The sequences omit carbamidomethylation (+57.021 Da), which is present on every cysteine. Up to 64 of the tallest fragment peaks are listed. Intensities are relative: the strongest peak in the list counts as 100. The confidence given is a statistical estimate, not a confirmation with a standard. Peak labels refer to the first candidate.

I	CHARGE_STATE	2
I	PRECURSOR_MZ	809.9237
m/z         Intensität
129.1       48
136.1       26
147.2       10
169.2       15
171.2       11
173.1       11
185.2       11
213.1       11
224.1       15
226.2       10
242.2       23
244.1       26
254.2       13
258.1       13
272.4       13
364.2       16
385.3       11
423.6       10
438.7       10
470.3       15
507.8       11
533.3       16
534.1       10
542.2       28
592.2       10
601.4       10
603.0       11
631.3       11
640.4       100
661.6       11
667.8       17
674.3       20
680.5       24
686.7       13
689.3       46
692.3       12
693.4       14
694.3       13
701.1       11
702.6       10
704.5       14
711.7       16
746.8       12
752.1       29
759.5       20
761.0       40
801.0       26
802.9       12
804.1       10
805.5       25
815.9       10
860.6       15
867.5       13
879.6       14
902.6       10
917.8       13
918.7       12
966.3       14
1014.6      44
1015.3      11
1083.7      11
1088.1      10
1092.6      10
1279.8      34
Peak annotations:
* 385.3 = y3
* 759.5 = y6
* 860.6 = y7
* 1014.6 = y9
* 689.3 = y12^2
* 242.2 = b2
* 1083.7 = y10-H3PO4
* 1279.8 = y12-H3PO4
* 704.5 = y13-H3PO4^2
* 661.6 = b7-H3PO4
* 640.4 = y12-H3PO4^2 or y11^2
* 761.0 = parent-H3PO4^2
* 801.0 = parent-H2O^2
Proposed peptide: LKPVS[+79.9663]PGTITCPLR
Reliability: 0.99
Modified residues: phosphorylation on S5
Precursor mass error: +0.9 ppm
Share of listed intensity explained: 35%
Bonds covered: 5 of 13
Protein: APC membrane recruitment protein 2 (AMER2, Q8N7J2)
Protein positions: 584-597
Organism: Homo sapiens
Observed mass: 1617.833 Da
Residues the ladder does not order: L1-K2, P3-S5, P6-G7, I9-C11, P12-R14

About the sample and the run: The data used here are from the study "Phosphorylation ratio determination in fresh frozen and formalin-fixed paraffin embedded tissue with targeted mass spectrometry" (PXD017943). The sample is from Homo sapiens. Conditions of this sample: material: fresh frozen brain tissue; clinical group: glioblastoma multiforme. Tandem mass spectra were obtained on Orbitrap Fusion Lumos. Fragment tolerance: 0.5 m/z.